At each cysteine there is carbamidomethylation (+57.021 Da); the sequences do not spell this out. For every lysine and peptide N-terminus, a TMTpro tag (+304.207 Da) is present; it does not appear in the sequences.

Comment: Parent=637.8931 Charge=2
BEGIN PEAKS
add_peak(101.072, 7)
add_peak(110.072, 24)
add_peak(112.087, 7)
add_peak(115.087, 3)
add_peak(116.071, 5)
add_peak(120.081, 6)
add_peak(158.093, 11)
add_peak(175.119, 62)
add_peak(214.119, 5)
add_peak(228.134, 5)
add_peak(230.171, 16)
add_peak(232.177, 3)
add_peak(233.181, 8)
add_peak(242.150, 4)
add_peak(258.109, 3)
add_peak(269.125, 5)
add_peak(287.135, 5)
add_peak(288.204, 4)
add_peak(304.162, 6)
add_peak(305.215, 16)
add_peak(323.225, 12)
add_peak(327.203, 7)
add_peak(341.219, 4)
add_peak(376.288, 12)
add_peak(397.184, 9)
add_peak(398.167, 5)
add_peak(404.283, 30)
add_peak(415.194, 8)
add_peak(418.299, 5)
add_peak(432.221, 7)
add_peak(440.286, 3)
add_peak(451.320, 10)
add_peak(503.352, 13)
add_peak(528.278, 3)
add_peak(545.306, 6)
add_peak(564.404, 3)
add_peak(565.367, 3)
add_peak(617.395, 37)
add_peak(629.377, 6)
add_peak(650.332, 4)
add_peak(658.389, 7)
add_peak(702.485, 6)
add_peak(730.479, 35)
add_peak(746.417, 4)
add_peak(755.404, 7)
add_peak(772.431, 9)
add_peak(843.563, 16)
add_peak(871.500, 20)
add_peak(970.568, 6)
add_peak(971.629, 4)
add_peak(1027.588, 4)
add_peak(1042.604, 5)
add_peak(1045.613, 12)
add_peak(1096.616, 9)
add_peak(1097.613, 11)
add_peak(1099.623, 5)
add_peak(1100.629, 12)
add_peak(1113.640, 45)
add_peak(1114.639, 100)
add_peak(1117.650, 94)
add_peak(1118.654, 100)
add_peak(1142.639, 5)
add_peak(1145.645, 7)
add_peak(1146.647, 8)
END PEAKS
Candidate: VVNLLQER - confident, 99%
Modifications: only the fixed ones | Precursor error: +3.0 ppm | Share of listed intensity explained: 39% | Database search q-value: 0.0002 | Protein match: Protein transport protein Sec24A (SEC24A, O95486) | Residues: 350-357 | Species: Homo sapiens | Precursor neutral mass: 1273.772 Da
Fragment matches:
BEGIN PEAKS
add_peak(101.072, 7) Q immonium
add_peak(110.072, 24) ?
add_peak(112.087, 7) R-NH3 immonium
add_peak(115.087, 3) ?
add_peak(116.071, 5) ?
add_peak(120.081, 6) ?
add_peak(158.093, 11) y1-NH3+
add_peak(175.119, 62) y1+
add_peak(214.119, 5) ?
add_peak(228.134, 5) ?
add_peak(230.171, 16) ?
add_peak(232.177, 3) ?
add_peak(233.181, 8) ?
add_peak(242.150, 4) ?
add_peak(258.109, 3) ?
add_peak(269.125, 5) ?
add_peak(287.135, 5) y2-NH3+
add_peak(288.204, 4) ?
add_peak(304.162, 6) y2+
add_peak(305.215, 16) intact tag
add_peak(323.225, 12) ?
add_peak(327.203, 7) int VNL
add_peak(341.219, 4) int NLL
add_peak(376.288, 12) a1+
add_peak(397.184, 9) ?
add_peak(398.167, 5) ?
add_peak(404.283, 30) b1+
add_peak(415.194, 8) y3-NH3+
add_peak(418.299, 5) ?
add_peak(432.221, 7) y3+
add_peak(440.286, 3) int VNLL
add_peak(451.320, 10) ?
add_peak(503.352, 13) b2+
add_peak(528.278, 3) y4-NH3+
add_peak(545.306, 6) y4+
add_peak(564.404, 3) ?
add_peak(565.367, 3) ?
add_peak(617.395, 37) b3+
add_peak(629.377, 6) prec-NH3++
add_peak(650.332, 4) ?
add_peak(658.389, 7) y5+
add_peak(702.485, 6) a4+
add_peak(730.479, 35) b4+
add_peak(746.417, 4) ?
add_peak(755.404, 7) y6-NH3+
add_peak(772.431, 9) y6+
add_peak(843.563, 16) b5+
add_peak(871.500, 20) y7+
add_peak(970.568, 6) ?
add_peak(971.629, 4) b6+
add_peak(1027.588, 4) ?
add_peak(1042.604, 5) ?
add_peak(1045.613, 12) ?
add_peak(1096.616, 9) ?
add_peak(1097.613, 11) ?
add_peak(1099.623, 5) ?
add_peak(1100.629, 12) ?
add_peak(1113.640, 45) ?
add_peak(1114.639, 100) ?
add_peak(1117.650, 94) ?
add_peak(1118.654, 100) ?
add_peak(1142.639, 5) ?
add_peak(1145.645, 7) ?
add_peak(1146.647, 8) ?
END PEAKS

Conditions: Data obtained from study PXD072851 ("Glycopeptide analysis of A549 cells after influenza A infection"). Experimental condition: organism: Homo sapiens; influenza A virus; strain: A549; material: cells; fraction: F14. Digestion protease: trypsin. Which fragmentation method? HCD.